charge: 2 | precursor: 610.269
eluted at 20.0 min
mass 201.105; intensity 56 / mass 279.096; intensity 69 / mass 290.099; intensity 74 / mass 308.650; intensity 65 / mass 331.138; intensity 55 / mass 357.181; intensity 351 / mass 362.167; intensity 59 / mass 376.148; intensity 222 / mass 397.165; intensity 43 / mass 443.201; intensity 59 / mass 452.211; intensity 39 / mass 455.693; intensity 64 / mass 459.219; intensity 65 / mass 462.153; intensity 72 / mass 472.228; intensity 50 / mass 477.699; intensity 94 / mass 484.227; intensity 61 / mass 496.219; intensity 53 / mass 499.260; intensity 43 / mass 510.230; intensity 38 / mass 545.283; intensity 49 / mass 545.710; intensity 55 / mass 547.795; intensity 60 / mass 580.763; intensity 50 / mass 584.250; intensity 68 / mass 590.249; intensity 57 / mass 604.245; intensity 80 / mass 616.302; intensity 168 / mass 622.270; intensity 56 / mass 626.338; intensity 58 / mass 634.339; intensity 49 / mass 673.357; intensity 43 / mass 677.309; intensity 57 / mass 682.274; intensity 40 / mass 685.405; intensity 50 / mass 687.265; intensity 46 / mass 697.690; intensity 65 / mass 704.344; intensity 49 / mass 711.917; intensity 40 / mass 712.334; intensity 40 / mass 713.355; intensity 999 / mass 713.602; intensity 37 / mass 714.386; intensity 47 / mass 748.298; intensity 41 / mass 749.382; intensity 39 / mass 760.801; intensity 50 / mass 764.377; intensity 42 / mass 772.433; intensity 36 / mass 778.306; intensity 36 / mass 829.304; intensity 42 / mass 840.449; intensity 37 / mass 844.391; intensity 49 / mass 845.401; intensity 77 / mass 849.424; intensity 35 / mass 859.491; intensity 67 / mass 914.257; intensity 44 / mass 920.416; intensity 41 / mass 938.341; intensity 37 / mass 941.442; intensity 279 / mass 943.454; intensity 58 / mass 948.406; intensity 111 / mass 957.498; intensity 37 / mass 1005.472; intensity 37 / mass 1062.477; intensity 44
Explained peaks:
mz,ion
616.302,y5
308.650,y5^2+
713.355,y6 +P
357.181,y6^2+
844.391,y7 +M
941.442,y8 +P
279.096,b2 +YD
376.148,b3 +P
604.245,b5 +MP
Suggested sequence: YDPMPPESQR
Confidence: 0.90
Molecular formula: C52H78N14O18S
Calculated monoisotopic mass: 1218.5339 Da
Share of listed intensity explained: 44%
Bonds covered: 4 of 9
Measured neutral mass: 1218.523 Da

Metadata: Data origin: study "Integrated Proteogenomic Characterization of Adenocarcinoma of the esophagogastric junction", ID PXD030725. The sample was obtained from Homo sapiens. The sample: material: esophagogastric junction tissue. The peptides result from digestion with trypsin. Instrument of acquisition: autoflex.